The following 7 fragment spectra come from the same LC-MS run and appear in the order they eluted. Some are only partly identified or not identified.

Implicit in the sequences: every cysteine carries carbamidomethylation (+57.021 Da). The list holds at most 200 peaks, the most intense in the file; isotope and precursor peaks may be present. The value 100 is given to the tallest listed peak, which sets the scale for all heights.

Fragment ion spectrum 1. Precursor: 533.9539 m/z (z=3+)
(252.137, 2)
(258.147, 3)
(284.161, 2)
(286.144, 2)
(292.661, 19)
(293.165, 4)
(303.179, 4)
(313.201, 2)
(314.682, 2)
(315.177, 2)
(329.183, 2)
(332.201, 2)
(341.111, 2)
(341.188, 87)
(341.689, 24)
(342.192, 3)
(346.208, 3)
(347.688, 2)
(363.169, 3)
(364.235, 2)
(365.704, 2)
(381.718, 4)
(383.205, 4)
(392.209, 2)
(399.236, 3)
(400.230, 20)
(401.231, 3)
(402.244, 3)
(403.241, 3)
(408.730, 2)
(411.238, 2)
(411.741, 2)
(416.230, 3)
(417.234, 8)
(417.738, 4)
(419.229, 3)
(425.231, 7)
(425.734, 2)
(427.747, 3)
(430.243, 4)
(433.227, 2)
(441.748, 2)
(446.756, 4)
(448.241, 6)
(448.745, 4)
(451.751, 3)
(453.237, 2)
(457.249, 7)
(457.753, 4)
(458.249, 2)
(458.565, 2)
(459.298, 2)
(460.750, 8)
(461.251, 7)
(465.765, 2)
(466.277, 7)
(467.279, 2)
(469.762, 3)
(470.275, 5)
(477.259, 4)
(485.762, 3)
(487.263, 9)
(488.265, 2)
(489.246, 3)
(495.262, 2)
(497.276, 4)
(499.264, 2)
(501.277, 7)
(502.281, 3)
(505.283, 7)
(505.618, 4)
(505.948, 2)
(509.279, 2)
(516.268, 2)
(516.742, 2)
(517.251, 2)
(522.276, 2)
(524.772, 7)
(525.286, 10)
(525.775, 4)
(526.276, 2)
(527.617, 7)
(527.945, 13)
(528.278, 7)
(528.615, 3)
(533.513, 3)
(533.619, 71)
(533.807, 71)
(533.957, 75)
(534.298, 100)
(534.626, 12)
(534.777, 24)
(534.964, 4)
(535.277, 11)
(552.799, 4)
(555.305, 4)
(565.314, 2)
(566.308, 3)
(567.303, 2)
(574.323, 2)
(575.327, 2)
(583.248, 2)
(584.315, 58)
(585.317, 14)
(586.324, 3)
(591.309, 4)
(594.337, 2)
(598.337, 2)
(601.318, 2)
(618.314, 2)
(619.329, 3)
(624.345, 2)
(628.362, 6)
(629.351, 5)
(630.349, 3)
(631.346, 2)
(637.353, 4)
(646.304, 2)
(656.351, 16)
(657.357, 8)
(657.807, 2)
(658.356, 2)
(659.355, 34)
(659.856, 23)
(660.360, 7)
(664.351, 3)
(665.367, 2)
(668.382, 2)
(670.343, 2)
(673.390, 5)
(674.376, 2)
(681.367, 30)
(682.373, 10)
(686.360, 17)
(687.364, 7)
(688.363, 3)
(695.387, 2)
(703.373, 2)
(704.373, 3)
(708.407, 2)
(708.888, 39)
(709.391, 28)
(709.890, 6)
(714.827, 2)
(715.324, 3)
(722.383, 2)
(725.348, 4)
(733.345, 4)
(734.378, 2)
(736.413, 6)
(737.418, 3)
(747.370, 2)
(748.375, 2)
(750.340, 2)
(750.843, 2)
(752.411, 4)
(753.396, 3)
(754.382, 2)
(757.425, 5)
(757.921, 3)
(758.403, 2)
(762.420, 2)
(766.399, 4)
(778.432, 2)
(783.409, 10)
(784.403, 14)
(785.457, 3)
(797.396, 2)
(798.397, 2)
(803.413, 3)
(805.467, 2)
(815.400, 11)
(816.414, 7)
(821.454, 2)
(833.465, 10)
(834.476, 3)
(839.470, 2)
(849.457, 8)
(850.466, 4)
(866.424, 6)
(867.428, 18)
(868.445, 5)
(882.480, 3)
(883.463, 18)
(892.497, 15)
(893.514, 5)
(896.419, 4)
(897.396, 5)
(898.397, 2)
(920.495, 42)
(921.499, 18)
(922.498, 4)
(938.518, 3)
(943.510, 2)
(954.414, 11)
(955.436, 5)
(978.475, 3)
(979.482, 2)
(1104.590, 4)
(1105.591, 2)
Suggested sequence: RLEAWKEGQTPGAR at M+1 (confidence 0.99)
Theoretical neutral mass: 1597.8325 Da | Intensity explained: 22% | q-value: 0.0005 | Protein's organism: Myxococcus xanthus
Assignments: 303.179 -> y3, 315.177 -> y6^2, 383.205 -> y4-NH3, 399.236 -> b3, 400.230 -> y4, 401.231 -> y4+i, 448.241 -> b7-H2O^2, 448.745 -> b7-H2O^2+i, 457.249 -> b7^2, 457.753 -> b7^2+i, 470.275 -> b4, 485.762 -> b8^2, 501.277 -> y5, 502.281 -> y5+i, 527.617 -> precursor-H2O^3, 527.945 -> precursor-NH3^3, 528.278 -> precursor-NH3^3+i, 528.615 -> precursor-NH3^3+2i, 533.619 -> precursor^3, 533.957 -> precursor^3+i, 591.309 -> b10-H2O^2, 628.362 -> a5, 656.351 -> b5, 657.357 -> b5+i, 658.356 -> b5+2i, 686.360 -> y7, 687.364 -> y7+i, 688.363 -> y7+2i, 797.396 -> y8-H2O, 798.397 -> y8-H2O+i, 815.400 -> y8, 943.510 -> y9

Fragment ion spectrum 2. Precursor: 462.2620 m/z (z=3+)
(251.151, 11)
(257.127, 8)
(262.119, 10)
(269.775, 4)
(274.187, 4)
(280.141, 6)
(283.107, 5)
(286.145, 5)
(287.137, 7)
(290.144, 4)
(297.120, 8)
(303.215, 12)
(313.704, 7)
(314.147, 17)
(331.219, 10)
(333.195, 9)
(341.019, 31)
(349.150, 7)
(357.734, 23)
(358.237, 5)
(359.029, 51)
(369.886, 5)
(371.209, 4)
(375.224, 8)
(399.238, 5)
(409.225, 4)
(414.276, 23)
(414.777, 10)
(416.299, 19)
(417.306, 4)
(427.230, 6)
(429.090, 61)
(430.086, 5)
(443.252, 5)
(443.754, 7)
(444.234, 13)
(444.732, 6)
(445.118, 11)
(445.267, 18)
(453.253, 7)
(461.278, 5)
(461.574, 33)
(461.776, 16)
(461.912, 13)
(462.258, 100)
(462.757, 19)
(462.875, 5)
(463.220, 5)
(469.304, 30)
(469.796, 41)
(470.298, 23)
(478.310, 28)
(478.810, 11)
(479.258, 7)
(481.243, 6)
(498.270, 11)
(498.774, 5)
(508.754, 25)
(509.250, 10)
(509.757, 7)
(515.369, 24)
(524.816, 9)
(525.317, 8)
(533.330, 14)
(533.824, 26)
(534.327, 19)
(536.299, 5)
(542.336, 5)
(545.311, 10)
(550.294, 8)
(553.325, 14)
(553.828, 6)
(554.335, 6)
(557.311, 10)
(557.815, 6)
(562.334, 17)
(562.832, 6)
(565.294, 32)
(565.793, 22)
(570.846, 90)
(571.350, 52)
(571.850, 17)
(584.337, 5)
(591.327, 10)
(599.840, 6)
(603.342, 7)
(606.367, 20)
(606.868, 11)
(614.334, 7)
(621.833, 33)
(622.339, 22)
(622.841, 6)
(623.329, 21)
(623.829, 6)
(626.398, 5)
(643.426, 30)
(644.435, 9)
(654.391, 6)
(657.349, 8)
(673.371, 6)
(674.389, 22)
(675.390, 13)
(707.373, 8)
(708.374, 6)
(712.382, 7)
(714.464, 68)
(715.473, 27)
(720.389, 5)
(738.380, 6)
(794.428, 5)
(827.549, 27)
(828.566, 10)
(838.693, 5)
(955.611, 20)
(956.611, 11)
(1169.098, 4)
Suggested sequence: DGAGQQLAQVLKR at M+1 (confidence 0.99)
Theoretical neutral mass: 1382.7630 Da | Intensity explained: 42% | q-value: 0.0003 | Protein's organism: Myxococcus xanthus
Assignments: 257.127 -> int(QQ), 283.107 -> b4-H2O, 303.215 -> y2, 313.704 -> y5-NH3^2, 314.147 -> int(GQQ), 357.734 -> y6^2, 358.237 -> y6^2+i, 414.276 -> y7^2, 414.777 -> y7^2+i, 416.299 -> y3, 417.306 -> y3+i, 427.230 -> int(GQQL), 469.796 -> y8-NH3^2, 470.298 -> y8-NH3^2+i, 478.310 -> y8^2, 478.810 -> y8^2+i, 515.369 -> y4, 533.824 -> y9-NH3^2, 534.327 -> y9-NH3^2+i, 542.336 -> y9^2, 562.334 -> y10-NH3^2, 562.832 -> y10-NH3^2+i, 570.846 -> y10^2, 571.350 -> y10^2+i, 571.850 -> y10^2+2i, 606.367 -> y11^2, 606.868 -> y11^2+i, 626.398 -> y5-NH3, 643.426 -> y5, 644.435 -> y5+i, 714.464 -> y6, 715.473 -> y6+i, 827.549 -> y7, 955.611 -> y8, 956.611 -> y8+i

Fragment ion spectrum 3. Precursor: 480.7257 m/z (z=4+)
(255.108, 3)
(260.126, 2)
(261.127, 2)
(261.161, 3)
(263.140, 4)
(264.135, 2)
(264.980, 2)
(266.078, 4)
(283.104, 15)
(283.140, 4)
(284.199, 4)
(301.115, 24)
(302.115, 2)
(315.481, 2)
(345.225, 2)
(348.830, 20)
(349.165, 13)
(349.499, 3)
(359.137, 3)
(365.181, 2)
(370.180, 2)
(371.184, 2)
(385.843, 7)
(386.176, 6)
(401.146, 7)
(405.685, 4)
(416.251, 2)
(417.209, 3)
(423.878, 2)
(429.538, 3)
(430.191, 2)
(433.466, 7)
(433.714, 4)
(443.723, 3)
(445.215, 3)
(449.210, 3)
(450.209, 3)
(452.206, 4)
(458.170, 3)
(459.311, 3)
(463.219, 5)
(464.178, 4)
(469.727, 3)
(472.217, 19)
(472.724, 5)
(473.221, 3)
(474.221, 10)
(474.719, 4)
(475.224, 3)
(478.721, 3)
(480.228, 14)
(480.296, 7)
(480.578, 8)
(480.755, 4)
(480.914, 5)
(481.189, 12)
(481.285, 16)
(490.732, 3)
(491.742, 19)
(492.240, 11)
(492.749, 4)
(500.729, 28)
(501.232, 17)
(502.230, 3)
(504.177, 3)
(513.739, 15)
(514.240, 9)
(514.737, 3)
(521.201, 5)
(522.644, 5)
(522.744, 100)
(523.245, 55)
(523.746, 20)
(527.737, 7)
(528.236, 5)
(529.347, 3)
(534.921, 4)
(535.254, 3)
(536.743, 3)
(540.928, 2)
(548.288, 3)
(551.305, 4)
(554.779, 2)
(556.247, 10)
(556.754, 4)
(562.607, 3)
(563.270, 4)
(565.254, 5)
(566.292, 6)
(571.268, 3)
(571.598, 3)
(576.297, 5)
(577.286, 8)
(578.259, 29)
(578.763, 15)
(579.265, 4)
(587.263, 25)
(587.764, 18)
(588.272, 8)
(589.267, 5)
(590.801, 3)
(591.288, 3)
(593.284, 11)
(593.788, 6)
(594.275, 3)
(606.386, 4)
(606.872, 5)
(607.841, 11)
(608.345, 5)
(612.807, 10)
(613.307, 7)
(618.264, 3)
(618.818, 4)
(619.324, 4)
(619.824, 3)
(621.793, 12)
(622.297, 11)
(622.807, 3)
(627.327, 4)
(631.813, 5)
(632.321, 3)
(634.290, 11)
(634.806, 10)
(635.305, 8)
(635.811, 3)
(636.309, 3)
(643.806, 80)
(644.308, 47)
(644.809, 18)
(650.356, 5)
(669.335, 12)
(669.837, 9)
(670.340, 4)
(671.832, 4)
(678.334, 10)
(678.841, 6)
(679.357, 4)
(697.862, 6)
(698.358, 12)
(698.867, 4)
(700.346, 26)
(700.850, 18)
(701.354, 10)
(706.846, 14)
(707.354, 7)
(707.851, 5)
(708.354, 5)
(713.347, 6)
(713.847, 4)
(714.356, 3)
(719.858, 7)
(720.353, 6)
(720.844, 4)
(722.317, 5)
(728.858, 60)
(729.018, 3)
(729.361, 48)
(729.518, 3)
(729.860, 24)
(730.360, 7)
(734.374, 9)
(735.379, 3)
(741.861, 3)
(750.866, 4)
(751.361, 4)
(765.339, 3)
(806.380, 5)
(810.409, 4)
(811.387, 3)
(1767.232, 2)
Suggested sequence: none found

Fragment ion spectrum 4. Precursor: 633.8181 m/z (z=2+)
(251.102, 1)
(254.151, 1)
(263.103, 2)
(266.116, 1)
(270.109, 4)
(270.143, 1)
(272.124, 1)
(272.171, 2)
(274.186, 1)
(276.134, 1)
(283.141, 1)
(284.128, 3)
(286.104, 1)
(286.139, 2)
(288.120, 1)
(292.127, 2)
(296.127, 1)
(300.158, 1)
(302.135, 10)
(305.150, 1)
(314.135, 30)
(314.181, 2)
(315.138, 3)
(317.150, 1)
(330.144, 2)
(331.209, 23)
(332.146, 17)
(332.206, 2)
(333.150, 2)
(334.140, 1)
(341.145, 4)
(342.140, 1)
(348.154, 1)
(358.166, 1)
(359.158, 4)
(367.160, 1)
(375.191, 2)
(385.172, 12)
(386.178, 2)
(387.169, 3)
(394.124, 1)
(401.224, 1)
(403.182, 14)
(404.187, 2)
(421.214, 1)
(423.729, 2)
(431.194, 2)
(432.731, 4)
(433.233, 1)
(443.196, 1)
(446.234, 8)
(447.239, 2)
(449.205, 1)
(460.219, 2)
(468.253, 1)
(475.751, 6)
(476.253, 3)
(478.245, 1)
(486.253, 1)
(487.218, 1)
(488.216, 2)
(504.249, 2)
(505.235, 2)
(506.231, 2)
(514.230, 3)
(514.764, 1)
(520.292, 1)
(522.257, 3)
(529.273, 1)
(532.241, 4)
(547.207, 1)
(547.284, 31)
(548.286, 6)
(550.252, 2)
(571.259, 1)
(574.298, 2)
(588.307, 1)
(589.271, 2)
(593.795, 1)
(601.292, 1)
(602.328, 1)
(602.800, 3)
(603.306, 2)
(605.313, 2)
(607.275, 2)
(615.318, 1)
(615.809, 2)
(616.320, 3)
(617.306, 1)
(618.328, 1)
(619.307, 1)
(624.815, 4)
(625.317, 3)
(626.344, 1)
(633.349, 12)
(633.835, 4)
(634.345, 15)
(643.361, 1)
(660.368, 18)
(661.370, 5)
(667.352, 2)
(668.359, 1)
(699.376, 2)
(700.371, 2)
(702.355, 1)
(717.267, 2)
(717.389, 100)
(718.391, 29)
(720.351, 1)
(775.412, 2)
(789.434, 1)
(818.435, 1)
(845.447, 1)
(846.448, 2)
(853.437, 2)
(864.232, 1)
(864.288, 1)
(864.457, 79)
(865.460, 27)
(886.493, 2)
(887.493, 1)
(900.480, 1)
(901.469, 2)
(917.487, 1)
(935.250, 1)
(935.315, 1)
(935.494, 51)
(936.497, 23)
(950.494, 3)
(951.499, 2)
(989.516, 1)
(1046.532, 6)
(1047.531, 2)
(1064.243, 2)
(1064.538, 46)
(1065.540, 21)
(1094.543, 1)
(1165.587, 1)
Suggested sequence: TTEAFGLTDVGR (confidence 0.99)
Theoretical neutral mass: 1265.6252 Da | Precursor mass error: -2.8 ppm | Intensity explained: 78% | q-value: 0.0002 | Protein's organism: Myxococcus xanthus
Assignments: 272.124 -> int(DVG), 276.134 -> int(AFG), 302.135 -> int(TEA), 314.135 -> b3-H2O, 314.181 -> y3-NH3, 315.138 -> b3-H2O+i, 330.144 -> int(EAF-H2O), 331.209 -> y3, 332.146 -> b3, 333.150 -> b3+i, 348.154 -> int(EAF), 385.172 -> b4-H2O, 386.178 -> b4-H2O+i, 403.182 -> b4, 404.187 -> b4+i, 423.729 -> y8-H2O^2, 432.731 -> y8^2, 433.233 -> y8^2+i, 446.234 -> y4, 447.239 -> y4+i, 449.205 -> int(TEAF), 468.253 -> y9^2, 522.257 -> a5, 529.273 -> y5-H2O, 532.241 -> b5-H2O, 547.284 -> y5, 548.286 -> y5+i, 550.252 -> b5, 607.275 -> b6, 624.815 -> precursor-H2O^2, 625.317 -> precursor-H2O^2+i, 660.368 -> y6, 661.370 -> y6+i, 699.376 -> y7-H2O, 717.389 -> y7, 718.391 -> y7+i, 720.351 -> b7, 846.448 -> y8-H2O, 864.457 -> y8, 865.460 -> y8+i, 917.487 -> y9-H2O, 935.494 -> y9, 936.497 -> y9+i, 1046.532 -> y10-H2O, 1047.531 -> y10-H2O+i, 1064.538 -> y10, 1065.540 -> y10+i, 1165.587 -> y11

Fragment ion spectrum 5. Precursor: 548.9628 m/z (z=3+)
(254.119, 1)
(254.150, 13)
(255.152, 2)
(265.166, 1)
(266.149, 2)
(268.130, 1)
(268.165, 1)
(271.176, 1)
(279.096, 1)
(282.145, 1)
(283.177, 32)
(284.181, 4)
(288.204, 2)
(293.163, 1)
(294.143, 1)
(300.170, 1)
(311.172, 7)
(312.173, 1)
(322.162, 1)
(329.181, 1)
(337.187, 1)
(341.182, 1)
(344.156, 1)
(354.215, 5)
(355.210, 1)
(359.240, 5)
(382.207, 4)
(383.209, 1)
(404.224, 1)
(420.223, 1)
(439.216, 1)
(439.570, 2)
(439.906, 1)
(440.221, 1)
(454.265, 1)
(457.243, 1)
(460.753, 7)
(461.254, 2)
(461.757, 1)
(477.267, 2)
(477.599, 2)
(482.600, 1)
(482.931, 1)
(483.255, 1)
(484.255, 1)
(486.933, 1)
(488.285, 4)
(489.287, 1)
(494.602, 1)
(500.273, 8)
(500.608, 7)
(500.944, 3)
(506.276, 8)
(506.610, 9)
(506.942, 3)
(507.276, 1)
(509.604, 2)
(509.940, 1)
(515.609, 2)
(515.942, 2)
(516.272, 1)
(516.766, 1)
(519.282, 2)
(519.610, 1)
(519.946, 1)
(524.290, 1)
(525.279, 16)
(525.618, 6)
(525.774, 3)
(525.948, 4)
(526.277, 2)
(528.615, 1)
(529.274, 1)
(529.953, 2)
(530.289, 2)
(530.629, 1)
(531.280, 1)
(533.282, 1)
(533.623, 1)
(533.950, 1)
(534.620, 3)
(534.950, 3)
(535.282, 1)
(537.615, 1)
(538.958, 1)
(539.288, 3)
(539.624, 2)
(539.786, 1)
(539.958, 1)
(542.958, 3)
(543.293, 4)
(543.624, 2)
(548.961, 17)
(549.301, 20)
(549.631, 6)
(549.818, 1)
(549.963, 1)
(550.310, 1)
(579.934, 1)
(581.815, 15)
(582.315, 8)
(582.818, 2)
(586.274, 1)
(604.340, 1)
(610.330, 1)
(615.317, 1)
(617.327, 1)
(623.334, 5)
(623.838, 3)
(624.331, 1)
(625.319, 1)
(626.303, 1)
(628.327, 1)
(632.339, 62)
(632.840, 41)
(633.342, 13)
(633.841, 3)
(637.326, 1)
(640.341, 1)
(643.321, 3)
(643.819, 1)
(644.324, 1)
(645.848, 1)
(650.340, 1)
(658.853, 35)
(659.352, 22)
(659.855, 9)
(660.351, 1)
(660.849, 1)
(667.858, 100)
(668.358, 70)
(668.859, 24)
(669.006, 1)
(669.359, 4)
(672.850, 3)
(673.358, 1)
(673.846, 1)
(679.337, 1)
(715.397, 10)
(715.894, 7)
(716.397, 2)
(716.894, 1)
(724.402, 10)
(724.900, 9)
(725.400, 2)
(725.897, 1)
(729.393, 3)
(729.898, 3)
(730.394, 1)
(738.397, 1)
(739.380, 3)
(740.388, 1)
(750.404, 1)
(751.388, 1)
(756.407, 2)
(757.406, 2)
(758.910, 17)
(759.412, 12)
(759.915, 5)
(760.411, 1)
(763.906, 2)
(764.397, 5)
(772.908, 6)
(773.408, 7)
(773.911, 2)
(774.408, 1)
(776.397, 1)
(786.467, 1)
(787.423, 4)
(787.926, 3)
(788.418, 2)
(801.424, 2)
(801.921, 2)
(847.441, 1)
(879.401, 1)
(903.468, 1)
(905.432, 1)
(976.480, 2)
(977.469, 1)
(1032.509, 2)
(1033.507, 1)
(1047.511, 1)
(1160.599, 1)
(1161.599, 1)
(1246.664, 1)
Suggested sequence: GAS[-18.0106]LATLERFEEALR (confidence 0.75) / GASLAT[-18.0106]LERFEEALR (confidence 0.10) / anything else (confidence 0.15)
The site of the modification is ambiguous.
Protein's organism: Myxococcus xanthus
Assignments, taking the likeliest candidate: 254.150 -> int(AS[-18.0106]L), 255.152 -> int(AS[-18.0106]L)+i, 271.176 -> y2-NH3, 283.177 -> a4, 284.181 -> a4+i, 288.204 -> y2, 293.163 -> b4-H2O, 311.172 -> b4, 312.173 -> b4+i, 354.215 -> a5, 359.240 -> y3, 382.207 -> b5, 383.209 -> b5+i, 460.753 -> y7^2, 461.254 -> y7^2+i, 461.757 -> y7^2+2i, 483.255 -> b6, 484.255 -> b6+i, 488.285 -> y4, 489.287 -> y4+i, 506.276 -> y13^3, 506.610 -> y13^3+i, 506.942 -> y13^3+2i, 507.276 -> y13^3+3i, 516.766 -> y8-NH3^2, 525.279 -> y8^2, 529.953 -> y14^3, 530.289 -> y14^3+i, 542.958 -> precursor-H2O^3, 543.293 -> precursor-H2O^3+i, 543.624 -> precursor-H2O^3+2i, 548.961 -> precursor^3, 549.301 -> precursor^3+i, 549.631 -> precursor^3+2i, 549.963 -> precursor^3+3i, 581.815 -> y9^2, 582.315 -> y9^2+i, 582.818 -> y9^2+2i, 617.327 -> y5, 623.334 -> y10-H2O^2, 623.838 -> y10-H2O^2+i, 632.339 -> y10^2, 632.840 -> y10^2+i, 633.342 -> y10^2+2i, 633.841 -> y10^2+3i, 658.853 -> y11-H2O^2, 659.352 -> y11-H2O^2+i, 659.855 -> y11-H2O^2+2i, 660.351 -> y11-H2O^2+3i, 667.858 -> y11^2, 668.358 -> y11^2+i, 668.859 -> y11^2+2i, 669.359 -> y11^2+3i, 679.337 -> b13^2, 715.397 -> y12-H2O^2, 715.894 -> y12-H2O^2+i, 716.397 -> y12-H2O^2+2i, 716.894 -> y12-H2O^2+3i, 724.402 -> y12^2, 724.900 -> y12^2+i, 725.400 -> y12^2+2i, 725.897 -> y12^2+3i, 750.404 -> y13-NH3^2, 758.910 -> y13^2, 759.412 -> y13^2+i, 759.915 -> y13^2+2i, 760.411 -> y13^2+3i, 764.397 -> y6, 903.468 -> y7-NH3, 1032.509 -> y8-NH3, 1033.507 -> y8-NH3+i

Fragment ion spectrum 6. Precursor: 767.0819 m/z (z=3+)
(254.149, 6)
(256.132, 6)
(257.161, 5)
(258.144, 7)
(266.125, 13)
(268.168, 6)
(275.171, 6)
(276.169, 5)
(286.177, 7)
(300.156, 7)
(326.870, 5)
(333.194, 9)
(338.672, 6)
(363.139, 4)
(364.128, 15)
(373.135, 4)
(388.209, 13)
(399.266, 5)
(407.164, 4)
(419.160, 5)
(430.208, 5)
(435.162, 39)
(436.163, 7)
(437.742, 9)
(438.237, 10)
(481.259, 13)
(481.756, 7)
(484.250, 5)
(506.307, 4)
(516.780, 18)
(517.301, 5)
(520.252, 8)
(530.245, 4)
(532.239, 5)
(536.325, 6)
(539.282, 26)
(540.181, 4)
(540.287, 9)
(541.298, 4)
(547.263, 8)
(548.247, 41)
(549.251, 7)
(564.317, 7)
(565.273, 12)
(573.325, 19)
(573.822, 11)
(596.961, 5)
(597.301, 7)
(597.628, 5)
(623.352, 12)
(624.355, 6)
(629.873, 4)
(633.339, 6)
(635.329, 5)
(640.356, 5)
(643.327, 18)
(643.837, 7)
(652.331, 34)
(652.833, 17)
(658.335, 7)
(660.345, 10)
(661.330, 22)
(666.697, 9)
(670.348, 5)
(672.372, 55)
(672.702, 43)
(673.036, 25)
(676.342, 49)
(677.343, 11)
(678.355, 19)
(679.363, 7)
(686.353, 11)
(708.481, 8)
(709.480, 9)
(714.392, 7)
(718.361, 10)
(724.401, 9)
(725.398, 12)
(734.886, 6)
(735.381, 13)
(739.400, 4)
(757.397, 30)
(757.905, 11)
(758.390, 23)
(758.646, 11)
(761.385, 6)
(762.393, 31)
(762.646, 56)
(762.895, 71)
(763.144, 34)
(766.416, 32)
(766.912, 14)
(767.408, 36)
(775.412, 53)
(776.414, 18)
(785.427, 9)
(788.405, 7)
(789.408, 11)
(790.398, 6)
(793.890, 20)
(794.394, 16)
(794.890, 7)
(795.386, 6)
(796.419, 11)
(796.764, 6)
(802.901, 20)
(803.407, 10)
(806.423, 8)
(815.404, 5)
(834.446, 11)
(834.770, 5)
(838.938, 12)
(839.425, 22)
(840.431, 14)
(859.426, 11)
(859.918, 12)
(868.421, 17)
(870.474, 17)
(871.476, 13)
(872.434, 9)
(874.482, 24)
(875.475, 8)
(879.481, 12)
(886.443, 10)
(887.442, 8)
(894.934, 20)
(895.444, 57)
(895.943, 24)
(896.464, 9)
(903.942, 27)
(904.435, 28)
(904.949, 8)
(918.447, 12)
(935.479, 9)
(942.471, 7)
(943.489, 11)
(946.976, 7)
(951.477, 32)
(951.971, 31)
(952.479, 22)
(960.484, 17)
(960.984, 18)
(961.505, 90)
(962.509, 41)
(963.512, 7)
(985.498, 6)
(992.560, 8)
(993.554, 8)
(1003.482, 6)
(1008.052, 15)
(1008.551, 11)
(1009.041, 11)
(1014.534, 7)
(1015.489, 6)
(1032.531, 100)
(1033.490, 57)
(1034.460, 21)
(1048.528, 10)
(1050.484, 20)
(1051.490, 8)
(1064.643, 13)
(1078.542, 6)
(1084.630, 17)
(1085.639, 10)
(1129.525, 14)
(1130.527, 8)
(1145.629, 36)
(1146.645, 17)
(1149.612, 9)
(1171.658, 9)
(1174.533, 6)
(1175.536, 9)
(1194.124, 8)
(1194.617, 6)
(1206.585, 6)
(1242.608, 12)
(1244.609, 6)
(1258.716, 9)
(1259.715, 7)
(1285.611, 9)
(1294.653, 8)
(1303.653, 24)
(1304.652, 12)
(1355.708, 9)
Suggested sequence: LATLVTDAPLPGTSSLEDLAWK at M+1 (confidence 0.50) / anything else (confidence 0.50)
Assignments: 268.168 -> b3-H2O, 286.177 -> b3, 333.194 -> y2, 399.266 -> b4, 437.742 -> y7^2, 481.259 -> y8^2, 481.756 -> y8^2+i, 643.327 -> y12-H2O^2, 652.331 -> y12^2, 652.833 -> y12^2+i, 714.392 -> b7, 757.397 -> y14^2, 757.905 -> y14^2+i, 761.385 -> y6, 762.393 -> y6+i, 785.427 -> b8, 874.482 -> y7, 943.489 -> y8-H2O, 961.505 -> y8, 962.509 -> y8+i, 963.512 -> y8+2i, 1048.528 -> y9, 1149.612 -> precursor^2, 1206.585 -> y11, 1303.653 -> y12, 1304.652 -> y12+i

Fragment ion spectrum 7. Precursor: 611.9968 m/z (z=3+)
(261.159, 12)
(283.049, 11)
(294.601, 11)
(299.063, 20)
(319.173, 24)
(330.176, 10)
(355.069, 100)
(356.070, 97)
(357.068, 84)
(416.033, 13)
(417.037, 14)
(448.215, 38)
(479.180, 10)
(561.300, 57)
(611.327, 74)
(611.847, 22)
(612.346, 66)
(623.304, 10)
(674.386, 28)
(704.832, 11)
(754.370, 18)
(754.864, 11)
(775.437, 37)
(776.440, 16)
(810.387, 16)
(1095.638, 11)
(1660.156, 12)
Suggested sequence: FLSLMEPGALTLIESGR (confidence 0.90)
Theoretical neutral mass: 1832.9706 Da | Precursor mass error: -1.1 ppm | Intensity explained: 27% | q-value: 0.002 | Protein's organism: Myxococcus xanthus
Assignments: 261.159 -> b2, 319.173 -> y3, 330.176 -> b3-H2O, 448.215 -> y4, 561.300 -> y5, 674.386 -> y6, 775.437 -> y7, 776.440 -> y7+i

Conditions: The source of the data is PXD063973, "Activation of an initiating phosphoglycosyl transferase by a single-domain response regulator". Species: Myxococcus xanthus DK 1622. The sample: strain: DK1622 background; material: cells. Protease for the digest: trypsin. Acquisition details: instrument Orbitrap Exploris 480, fragmentation HCD.